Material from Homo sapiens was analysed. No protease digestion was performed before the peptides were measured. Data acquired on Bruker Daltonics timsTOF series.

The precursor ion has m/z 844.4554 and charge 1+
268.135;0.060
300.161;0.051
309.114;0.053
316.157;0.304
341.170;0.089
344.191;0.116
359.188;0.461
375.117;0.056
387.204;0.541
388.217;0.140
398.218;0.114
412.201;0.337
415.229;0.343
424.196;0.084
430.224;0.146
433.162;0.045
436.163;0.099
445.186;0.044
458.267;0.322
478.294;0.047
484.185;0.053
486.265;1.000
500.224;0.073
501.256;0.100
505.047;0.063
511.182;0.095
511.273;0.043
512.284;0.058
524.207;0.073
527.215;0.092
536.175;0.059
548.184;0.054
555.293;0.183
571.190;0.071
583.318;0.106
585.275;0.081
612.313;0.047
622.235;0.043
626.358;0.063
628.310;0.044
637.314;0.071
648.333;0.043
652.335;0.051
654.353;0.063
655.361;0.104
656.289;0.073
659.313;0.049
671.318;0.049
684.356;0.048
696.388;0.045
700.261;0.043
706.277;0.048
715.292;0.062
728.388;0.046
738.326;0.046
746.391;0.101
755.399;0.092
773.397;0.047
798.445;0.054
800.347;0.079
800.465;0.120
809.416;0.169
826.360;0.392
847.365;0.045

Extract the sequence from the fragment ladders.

With a charge of 1+, the precursor at m/z 844.4554 amounts to 843.448 Da as a neutral molecule.

The y series is read from the C-terminus and starts from water plus a proton (19.018):
y(n) 359.188: +340.170 = an unread stretch
y(n) 430.224: +71.036 = A
y(n) 501.256: +71.032 = A
y(n) 648.333: +147.077 = F
From: last y ion; to: whole peptide (MH+); difference: 196.12 = a mass that would fit P + V

b series (read from the N-terminus; start 1.007, a proton):
b(n) 344.191: +343.184 = an unread stretch
b(n) 415.229: +71.038 = A
b(n) 486.265: +71.036 = A
b(n) 583.318: +97.053 = P
b(n) 654.353: +71.035 = A
b(n) 755.399: +101.046 = T
Remaining mass between the last b ion and MH+ - H2O: 71.05 = A

Combined: {196.12}FAAPATA. These steps give only the mass of each gap.

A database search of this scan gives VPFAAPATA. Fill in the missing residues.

196.12 = VP (calculated 196.121)
Whole peptide: calculated 843.449 Da, measured 843.448.

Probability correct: 99%
Marked peaks:
- PFA internal, 316.157
- b3, 344.191
- y4, 359.188
- PFAA internal, 387.204
- b4, 415.229
- y5, 430.224
- a5, 458.267
- b5, 486.265
- y6, 501.256
- PFAAPA internal, 555.293
- b6, 583.318
- a7, 626.358
- y7, 648.333
- b7, 654.353
- b8, 755.399